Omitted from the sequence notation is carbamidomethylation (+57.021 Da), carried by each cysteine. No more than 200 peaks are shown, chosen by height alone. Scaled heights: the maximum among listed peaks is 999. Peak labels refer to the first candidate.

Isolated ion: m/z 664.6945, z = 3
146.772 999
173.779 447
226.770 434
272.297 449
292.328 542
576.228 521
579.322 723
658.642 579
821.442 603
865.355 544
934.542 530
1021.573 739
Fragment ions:
mz,ion
579.322,y4
821.442,y6 +EL
934.542,y7 +L
1021.573,y8 +S
Assignment: AEDILSTLQSLELIQYR
Match probability: 0.90
Runners-up: -
Modified residues: none
Theoretical neutral mass: 1991.0575 Da
Mass error: +2.1 ppm
Bond coverage: 4 of 16
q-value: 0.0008

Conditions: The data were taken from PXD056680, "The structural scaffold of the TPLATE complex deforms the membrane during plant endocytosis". Species: Arabidopsis thaliana. Proteins were cut into peptides with trypsin.